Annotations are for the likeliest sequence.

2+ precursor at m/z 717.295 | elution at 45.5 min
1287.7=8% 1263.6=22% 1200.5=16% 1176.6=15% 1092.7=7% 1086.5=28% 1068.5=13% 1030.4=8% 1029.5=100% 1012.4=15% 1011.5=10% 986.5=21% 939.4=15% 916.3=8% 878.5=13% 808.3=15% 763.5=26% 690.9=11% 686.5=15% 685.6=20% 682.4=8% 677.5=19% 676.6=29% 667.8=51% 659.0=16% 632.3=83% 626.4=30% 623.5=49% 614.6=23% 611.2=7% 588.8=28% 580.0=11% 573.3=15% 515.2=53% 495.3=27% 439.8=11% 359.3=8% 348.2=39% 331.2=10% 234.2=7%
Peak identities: 1029.5 (y8); 632.3 (y10++); 515.2 (y8++); 667.8 (y11++); 623.5 (y10-H2O++); 348.2 (y3); 626.4 (y5); 1086.5 (b9); 588.8 (y9++); 495.3 (y4); 763.5 (y6); 1263.6 (y10); 659.0 (y11-H2O++); 1200.5 (b10); 1176.6 (y9); 808.3 (b7); 939.4 (b8); 1012.4 (y8-NH3); 1068.5 (b9-H2O); 878.5 (y7); 580.0 (y9-H2O++); 439.8 (y7++); 331.2 (y3-NH3); 1011.5 (y8-H2O); 1030.4 (y8 13C); 234.2 (y2)
Best match: VASFC[+47.9847]DHMFNSK
ID confidence: fairly confident, 90%
Modified residues: trioxidation on C5
Elemental formula: C60H88N16O21S2
Calculated mass: 1432.5751 Da
Explained intensity: 78%
Bonds covered: 10 of 11
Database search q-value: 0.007
Stretches of unproven order: S11-K12

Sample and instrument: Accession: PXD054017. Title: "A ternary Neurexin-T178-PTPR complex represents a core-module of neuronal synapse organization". Organisms in this study: Mus musculus and Rattus norvegicus. Experimental condition: material: brain membrane fraction; genotype: HA-NLGN1 knock-in; treatment: affinity purification with anti-HA-NLGN1; method: Orbitrap Elite, CID top10. Digestion enzyme: trypsin. Fragment tolerance: 0.5 m/z.